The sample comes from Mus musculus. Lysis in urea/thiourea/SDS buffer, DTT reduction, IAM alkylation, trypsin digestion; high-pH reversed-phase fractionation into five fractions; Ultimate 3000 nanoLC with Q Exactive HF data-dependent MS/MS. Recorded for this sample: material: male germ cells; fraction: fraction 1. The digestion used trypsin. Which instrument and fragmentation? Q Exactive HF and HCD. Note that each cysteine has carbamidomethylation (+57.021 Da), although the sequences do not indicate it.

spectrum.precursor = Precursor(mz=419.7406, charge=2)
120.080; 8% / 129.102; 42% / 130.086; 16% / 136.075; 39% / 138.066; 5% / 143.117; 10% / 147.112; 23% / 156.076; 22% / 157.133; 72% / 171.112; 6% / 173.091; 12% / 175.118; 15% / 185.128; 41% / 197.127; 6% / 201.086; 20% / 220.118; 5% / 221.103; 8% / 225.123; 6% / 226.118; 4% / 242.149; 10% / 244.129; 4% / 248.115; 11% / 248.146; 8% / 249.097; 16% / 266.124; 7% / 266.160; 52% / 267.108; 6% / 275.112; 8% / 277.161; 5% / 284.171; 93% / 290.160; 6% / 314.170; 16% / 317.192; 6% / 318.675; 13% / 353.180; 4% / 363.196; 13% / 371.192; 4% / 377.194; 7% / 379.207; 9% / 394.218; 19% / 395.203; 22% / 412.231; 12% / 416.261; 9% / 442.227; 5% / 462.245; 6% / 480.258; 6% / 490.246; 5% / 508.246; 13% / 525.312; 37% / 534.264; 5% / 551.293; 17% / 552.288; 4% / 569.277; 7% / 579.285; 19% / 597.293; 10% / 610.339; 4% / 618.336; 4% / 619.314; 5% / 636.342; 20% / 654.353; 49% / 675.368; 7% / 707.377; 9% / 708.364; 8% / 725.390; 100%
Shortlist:
1) IAELQHK [99%]
Modified residues: none
Formula: C37H63N11O11
Calculated monoisotopic mass: 837.4709 Da
Backbone bonds with an ion: 6 of 6
Protein match: Nucleoprotein TPR (Tpr, F6ZDS4)
Explained peaks: y6 = 725.39; y2 = 284.17; a2 = 157.13; y2-H2O = 266.16; y5 = 654.35; y1-H2O = 129.10; b2 = 185.13; y4 = 525.31; y1 = 147.11; y3-NH3 = 395.20; internal AE = 201.09; y5-H2O = 636.34; y3-H2O = 394.22; b3 = 314.17; y1-NH3 = 130.09; y5-H2O++ = 318.68; y6++ = 363.20; internal ELQH = 508.25; internal AE-CO = 173.09; y3 = 412.23; internal LQ = 242.15; internal LQH = 379.21; y6-H2O = 707.38; y6-NH3 = 708.36; internal QH = 266.12; internal AELQ = 442.23; internal ELQ = 371.19; internal ELQ-H2O = 353.18